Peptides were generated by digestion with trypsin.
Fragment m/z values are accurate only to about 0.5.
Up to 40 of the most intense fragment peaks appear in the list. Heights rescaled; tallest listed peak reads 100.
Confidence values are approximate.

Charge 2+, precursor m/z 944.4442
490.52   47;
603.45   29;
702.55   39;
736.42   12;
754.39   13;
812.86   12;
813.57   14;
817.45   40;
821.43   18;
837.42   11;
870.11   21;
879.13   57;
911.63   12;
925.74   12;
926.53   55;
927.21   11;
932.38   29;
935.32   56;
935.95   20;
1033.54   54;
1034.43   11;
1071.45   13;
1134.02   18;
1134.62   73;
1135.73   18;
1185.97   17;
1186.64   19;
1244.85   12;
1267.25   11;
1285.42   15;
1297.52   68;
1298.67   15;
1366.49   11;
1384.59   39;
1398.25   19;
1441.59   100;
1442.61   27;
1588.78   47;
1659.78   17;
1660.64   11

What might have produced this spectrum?
MPAFGSYTTDDVLSVER (confident, 99%)

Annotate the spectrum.
y(4) at 490.52; y(5) at 603.45; y(6) at 702.55; y(7) at 817.45; y(8) at 932.38; y(9) at 1033.54; y(10) at 1134.62; y(11) at 1297.52; y(12) at 1384.59; y(13) at 1441.59; y(14) at 1588.78; y(15) at 1659.78; y(16)^2 at 879.13; b(7) at 754.39; b(10) at 1071.45; b(11) at 1186.64; b(12) at 1285.42; y(15)-H2O^2 at 821.43; y(16)-H2O^2 at 870.11; b(7)-H2O at 736.42; b(8)-H2O at 837.42; precursor-H2O^2 at 935.32; y(9) 13C at 1034.43; y(10) 13C at 1135.73; y(11) 13C at 1298.67; y(13) 13C at 1442.61; y(15) 13C at 1660.64

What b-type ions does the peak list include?
b7, b10, b11 and b12.